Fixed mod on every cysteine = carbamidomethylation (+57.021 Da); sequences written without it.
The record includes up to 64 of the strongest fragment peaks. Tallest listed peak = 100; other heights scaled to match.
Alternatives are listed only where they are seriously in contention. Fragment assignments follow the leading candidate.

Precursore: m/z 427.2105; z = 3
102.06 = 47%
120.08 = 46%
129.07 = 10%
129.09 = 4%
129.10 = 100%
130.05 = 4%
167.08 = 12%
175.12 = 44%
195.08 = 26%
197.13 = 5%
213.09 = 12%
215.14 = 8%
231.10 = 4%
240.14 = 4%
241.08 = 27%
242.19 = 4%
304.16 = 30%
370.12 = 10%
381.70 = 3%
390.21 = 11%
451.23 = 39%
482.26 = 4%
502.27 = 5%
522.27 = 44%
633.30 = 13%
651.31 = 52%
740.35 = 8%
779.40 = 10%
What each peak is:
y1 +R: 175.12
y2 +E: 304.16
y3 +F: 451.23
y4 +A: 522.27
y5 +E: 651.31
y6 +K: 779.40
y6++: 390.21
y5-H2O: 633.30
y6-NH3++: 381.70
y8-H2O++: 502.27
b2-H2O: 241.08
b3-H2O: 370.12
b6-H2O: 740.35
a1: 102.06
a2: 231.10
internal LK: 242.19
immonium F: 120.08
Rank 1: EEELKEAFER, 0.99
Mods: none | Elemental formula: C55H86N14O21 | Precursor error: +0.4 ppm | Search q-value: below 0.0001 | Measured neutral mass: 1278.610 Da | Order not shown by the fragments: E1-L4

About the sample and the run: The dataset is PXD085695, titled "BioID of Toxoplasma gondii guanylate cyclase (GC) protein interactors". The specimen is from Toxoplasma gondii RH. Tachyzoites grown in HFF with 160 µM biotin for 18 h, lysed in RIPA; streptavidin magnetic bead capture, stringent washes, on-bead trypsin digestion; nanoLC-MS/MS on CSH C18 (2 h gradient), Q Exactive HF. Digestion was done with trypsin.